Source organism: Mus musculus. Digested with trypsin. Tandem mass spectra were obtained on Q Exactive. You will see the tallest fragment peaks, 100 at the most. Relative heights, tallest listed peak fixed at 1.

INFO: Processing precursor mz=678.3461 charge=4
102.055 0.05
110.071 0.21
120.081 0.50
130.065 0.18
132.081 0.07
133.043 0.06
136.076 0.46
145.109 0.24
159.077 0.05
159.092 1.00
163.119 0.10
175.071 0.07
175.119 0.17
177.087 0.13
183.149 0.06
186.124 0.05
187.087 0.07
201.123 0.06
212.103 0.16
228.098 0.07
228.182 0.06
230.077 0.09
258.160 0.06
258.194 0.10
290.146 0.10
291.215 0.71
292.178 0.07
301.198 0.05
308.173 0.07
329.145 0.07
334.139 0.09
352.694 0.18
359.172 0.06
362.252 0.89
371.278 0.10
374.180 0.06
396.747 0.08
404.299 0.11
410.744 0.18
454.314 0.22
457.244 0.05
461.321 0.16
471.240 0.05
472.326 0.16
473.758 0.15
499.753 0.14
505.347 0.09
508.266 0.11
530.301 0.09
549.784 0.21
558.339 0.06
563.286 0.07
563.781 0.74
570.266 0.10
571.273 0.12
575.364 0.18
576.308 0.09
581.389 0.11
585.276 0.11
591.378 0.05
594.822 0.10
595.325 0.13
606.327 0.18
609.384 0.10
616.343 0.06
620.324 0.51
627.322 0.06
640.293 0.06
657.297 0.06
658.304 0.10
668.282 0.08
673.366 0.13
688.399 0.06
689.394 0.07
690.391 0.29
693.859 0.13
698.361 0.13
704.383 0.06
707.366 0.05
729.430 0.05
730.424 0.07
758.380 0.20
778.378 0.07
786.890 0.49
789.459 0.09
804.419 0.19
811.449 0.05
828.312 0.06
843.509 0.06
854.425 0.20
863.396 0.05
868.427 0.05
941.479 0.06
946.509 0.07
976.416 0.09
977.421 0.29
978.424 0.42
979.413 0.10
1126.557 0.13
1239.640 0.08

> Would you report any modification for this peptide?
Yes. Modification entry: an iTRAQ 4-plex tag on the N-terminus and an iTRAQ 4-plex tag on K20.

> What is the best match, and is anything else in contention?
[+144.1021]-FFHLDHGQLFEGYWVDNVAK[+144.1021], probability 0.99

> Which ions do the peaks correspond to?
102.055 immonium E, 110.071 immonium H, 120.081 immonium F, 136.076 immonium Y, 145.109 intact tag, 159.092 immonium W, 230.077 int(DN), 291.215 y1, 292.178 b1, 329.145 int(VDN), 334.139 int(FEG), 362.252 y2, 461.321 y3, 471.240 b6++, 499.753 b7++, 558.339 y4-NH3, 563.781 b8++, 575.364 y4, 576.308 b3, 620.324 b9++, 673.366 y5-NH3, 689.394 b4, 690.391 y5, 693.859 b10++, 758.380 b11++, 778.378 b12-NH3++, 786.890 b12++, 789.459 y6, 804.419 b5, 868.427 b13++, 941.479 b6, 1126.557 b8, 1239.640 b9

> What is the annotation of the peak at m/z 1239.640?
m/z 1239.640 corresponds to b9, i.e. the first 9 residues (FFHLDHGQL), charge 1+.

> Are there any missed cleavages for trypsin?
No.

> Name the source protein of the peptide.
MORN repeat-containing protein 3 (Morn3, Q8C5T4), residues 175 to 194.